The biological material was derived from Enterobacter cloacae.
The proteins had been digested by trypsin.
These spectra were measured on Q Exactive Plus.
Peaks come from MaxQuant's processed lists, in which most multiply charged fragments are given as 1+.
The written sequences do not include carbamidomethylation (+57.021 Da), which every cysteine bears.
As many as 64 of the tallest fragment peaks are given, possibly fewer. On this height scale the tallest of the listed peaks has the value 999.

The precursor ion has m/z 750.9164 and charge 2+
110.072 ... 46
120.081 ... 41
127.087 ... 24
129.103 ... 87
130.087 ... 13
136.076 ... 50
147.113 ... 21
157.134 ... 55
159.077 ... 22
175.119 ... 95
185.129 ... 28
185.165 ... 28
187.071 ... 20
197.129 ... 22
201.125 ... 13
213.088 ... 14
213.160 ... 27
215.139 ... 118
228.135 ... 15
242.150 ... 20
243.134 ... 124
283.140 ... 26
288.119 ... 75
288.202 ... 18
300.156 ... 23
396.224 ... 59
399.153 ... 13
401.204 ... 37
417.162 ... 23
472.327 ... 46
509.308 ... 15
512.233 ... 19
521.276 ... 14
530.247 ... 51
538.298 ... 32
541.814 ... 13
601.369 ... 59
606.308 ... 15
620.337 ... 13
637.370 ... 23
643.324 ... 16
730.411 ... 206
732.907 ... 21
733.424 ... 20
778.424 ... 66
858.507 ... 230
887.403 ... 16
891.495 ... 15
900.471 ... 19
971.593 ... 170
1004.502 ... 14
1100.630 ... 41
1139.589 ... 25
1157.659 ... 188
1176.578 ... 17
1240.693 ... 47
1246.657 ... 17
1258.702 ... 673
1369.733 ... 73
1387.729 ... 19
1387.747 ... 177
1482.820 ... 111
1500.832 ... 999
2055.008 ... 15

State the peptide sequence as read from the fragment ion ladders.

Precursor neutral mass is 1499.818 Da (m/z 750.9164, charge state 2+).

y series | from C-terminus | start H2O + H+ (19.018):
y1 175.119: +156.101 = R
y2 288.202: +113.083 = L/I
y4 472.327: +184.125 = maybe A + L/I; order not shown
y5 601.369: +129.042 = E
y6 730.411: +129.042 = E
y7 858.507: +128.096 = K
y8 971.593: +113.086 = L/I
y9 1100.630: +129.037 = E
y10 1157.659: +57.029 = G
y11 1258.702: +101.043 = T
y12 1387.747: +129.045 = E
From the last y ion to the whole peptide (MH+): 113.08 = L/I

b ions, from the N-terminus, starting at a proton (1.007):
b2 243.134: +242.127 = maybe E + L/I, or K + N; order not shown
b4 401.204: +158.070 = maybe A + S, or G + T; order not shown
b5 530.247: +129.043 = E
b? 900.471: +370.224 = a gap that this step does not resolve

Sequence with mass gaps: LETGELKEE<gap 184.125>LR. Leu and Ile weigh the same, so both are written L.

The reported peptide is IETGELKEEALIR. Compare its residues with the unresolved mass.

The gap of 184.125 is AL, calculated 184.121.
The peptide's calculated mass is 1499.820 Da.

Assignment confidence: very high, 99%
Annotation: prec 1500.832, y(11) 1258.702, y(7) 858.507, y(6) 730.411, y(10) 1157.659, y(12) 1387.747, y(8) 971.593, b(2) 243.134, a(2) 215.139, y(1) 175.119, internal ETG 288.119, y(12)-18 1369.733, y(5) 601.369, internal AL-28 157.134, b(5) 530.247, y(11)-18 1240.693, y(4) 472.327, y(9) 1100.630, b(4) 401.204, internal AL 185.129, internal GEL 300.156, internal ETGE 417.162, internal TG 159.077, internal GE 187.071, b(8) 900.471, b(5)-18 512.233, y(2) 288.202, y(9)-18^2+ 541.814